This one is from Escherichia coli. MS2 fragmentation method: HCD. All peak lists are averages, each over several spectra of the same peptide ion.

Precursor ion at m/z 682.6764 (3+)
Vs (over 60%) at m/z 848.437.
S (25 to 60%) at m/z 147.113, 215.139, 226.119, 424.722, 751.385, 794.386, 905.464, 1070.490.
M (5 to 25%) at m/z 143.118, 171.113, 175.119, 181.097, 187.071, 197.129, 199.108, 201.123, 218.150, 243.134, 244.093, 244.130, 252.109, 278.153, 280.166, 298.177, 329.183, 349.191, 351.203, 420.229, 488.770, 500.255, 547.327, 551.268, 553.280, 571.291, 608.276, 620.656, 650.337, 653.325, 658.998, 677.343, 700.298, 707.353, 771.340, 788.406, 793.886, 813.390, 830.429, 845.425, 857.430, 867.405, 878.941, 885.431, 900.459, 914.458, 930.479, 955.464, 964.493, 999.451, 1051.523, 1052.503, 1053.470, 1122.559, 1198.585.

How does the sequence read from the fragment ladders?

Precursor m/z 682.6764 at 3+ works out to 2045.007 Da neutral mass.

y series | from C-terminus | start H2O + H+ (19.018):
y1 147.113: +128.095 = K
y2 278.153: +131.040 = M
y3 349.191: +71.038 = A
y4 420.229: +71.038 = A
y5 551.268: +131.039 = M
y6 650.337: +99.069 = V
y7 751.385: +101.048 = T
y8 848.437: +97.052 = P
The whole peptide (MH+) lies 1197.58 above the last y ion, matching unidentified residues

Starting from a proton (1.007), the b series reads from the N-terminus:
b? 187.071: +186.064 = a gap, perhaps W, or A + D, or E + G
b? 244.093: +57.022 = G
b? 608.276: +364.183 = unidentified residues
b? 771.340: +163.064 = Y
b? 955.464: +184.124 = a gap, perhaps A + L/I
b? 1070.490: +115.026 = D
b? 1198.585: +128.095 = K

Sequence with mass gaps: {186.064}G{364.183}Y{184.124}DKPTVMAAMK.

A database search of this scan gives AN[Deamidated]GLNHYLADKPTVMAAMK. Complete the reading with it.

The gap of 186.064 is AN[Deamidated], calculated 186.064.
The gap of 364.183 is LNH, calculated 364.186.
The gap of 184.124 is LA, calculated 184.121.
Its calculated mass is 2045.007 Da, and the precursor gives 2045.007.

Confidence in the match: very strong, 99%
Annotation: internal GL-CO 143.118, y1 147.113, internal GL 171.113, internal PT-H2O 181.097, b2 187.071, internal PT 199.108, internal TV 201.123, b3 244.093, internal DK 244.130, internal NH 252.109, y2 278.153, internal PTV-H2O 280.166, internal PTV 298.177, y3 349.191, y4 420.229, y8++ 424.722, y9++ 488.770, internal PTVMA 500.255, y5 551.268, internal PTVMAA 571.291, b6 608.276, y17+++ 620.656, y6 650.337, y18+++ 658.998, y7 751.385, b7 771.340, y14++ 788.406, y8-H2O 830.429, y15++ 845.425, y8 848.437, b8-NH3 867.405, y17++ 930.479, b9 955.464, b10-NH3 1053.470, b10 1070.490, b11 1198.585